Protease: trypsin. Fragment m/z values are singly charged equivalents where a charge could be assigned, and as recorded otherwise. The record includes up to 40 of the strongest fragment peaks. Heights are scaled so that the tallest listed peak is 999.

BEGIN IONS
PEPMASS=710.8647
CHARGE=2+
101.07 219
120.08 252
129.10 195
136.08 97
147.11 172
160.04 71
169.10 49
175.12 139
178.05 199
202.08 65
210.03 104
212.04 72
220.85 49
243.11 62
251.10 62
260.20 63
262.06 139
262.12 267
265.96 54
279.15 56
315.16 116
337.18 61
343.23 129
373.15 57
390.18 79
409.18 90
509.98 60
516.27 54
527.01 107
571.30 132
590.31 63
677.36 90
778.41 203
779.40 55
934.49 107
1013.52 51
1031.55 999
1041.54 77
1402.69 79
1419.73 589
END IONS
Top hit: FNQPGVTSSTLNR
Estimated confidence: 99%
Chemical formula: C60H97N19O21
Calculated monoisotopic mass: 1419.7106 Da
Error: +3.0 ppm
Backbone bonds with an ion: 6 of 12
Fragment ions: 101.07 -> Q immonium; 120.08 -> F immonium; 175.12 -> y1+; 243.11 -> int. NQ; 262.12 -> b2+; 373.15 -> b3-NH3+; 390.18 -> b3+; 516.27 -> y10++; 571.30 -> y11-H2O++; 677.36 -> y6+; 778.41 -> y7+; 934.49 -> y9+; 1031.55 -> y10+